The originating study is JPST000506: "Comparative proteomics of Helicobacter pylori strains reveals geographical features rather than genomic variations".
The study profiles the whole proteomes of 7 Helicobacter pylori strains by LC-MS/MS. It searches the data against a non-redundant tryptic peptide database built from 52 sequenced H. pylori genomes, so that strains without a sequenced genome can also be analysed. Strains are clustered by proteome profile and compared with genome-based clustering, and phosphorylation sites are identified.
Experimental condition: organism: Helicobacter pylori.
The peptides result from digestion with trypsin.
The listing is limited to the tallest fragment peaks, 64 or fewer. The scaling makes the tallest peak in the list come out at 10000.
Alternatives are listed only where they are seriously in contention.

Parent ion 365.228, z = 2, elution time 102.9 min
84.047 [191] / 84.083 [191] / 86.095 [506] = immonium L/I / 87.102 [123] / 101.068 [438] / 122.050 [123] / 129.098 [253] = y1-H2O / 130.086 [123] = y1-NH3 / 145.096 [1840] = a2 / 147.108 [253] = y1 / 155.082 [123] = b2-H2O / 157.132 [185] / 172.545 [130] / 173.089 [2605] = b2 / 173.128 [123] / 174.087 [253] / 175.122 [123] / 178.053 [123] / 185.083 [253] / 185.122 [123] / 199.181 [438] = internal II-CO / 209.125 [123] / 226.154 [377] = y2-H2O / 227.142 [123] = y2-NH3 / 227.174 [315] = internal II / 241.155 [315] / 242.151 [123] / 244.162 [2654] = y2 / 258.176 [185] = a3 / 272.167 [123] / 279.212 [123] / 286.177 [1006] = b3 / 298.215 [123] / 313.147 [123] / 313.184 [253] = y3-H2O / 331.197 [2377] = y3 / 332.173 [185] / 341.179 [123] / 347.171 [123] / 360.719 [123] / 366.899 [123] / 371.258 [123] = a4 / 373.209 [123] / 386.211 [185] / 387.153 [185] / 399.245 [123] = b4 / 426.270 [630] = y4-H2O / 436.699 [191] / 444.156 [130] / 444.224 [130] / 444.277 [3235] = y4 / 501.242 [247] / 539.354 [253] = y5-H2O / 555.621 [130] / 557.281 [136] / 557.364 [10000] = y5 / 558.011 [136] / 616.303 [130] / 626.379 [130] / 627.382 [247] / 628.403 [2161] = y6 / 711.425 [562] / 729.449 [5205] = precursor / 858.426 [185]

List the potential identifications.
TAIISPK
Match probability: 0.99
Competing matches: nothing close

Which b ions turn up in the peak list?
b2, b3 and b4.

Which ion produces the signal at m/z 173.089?
What appears at m/z 173.089 is b2, namely the first 2 residues (TA), charge 1+.

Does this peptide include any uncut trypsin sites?
Missed cleavages: none.